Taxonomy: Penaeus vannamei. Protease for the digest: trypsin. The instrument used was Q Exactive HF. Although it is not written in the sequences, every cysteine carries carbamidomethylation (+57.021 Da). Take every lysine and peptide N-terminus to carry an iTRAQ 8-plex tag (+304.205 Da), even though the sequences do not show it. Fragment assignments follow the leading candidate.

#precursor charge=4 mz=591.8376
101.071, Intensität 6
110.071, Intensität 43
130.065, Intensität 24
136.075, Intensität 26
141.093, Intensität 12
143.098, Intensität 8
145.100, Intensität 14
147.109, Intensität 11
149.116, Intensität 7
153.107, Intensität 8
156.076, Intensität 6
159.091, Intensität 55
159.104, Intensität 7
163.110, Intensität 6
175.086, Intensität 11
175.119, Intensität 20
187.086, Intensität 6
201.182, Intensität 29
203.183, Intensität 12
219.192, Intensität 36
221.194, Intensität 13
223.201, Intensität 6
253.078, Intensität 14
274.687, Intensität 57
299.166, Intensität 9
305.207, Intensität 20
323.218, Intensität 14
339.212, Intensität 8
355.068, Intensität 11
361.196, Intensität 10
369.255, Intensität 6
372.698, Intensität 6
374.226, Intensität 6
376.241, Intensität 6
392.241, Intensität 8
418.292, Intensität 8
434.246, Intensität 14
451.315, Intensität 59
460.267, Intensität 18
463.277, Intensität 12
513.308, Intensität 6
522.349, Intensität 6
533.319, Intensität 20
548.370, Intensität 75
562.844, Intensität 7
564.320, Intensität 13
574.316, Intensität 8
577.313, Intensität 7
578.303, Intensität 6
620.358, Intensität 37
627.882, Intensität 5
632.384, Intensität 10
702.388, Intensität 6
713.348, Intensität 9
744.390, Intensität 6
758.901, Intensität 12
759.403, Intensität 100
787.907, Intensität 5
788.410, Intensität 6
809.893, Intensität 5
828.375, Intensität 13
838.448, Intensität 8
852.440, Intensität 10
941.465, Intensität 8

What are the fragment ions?
| m/z | ion |
|---|---|
| 451.315 | y1 +K |
| 548.370 | y2 +P |
| 274.687 | y2^2 |
| 369.255 | b1^2 +K |
| 513.308 | b4^2 +SNS |
| 562.844 | b5^2 +V |
| 620.358 | b6^2 +D |
| 759.403 | b8^2 +YD |
| 852.440 | b9^2 +W |
| 136.075 | imm Y |
| 159.091 | imm W |

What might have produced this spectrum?
KSNSVDYDWLPK
P(correct): 99%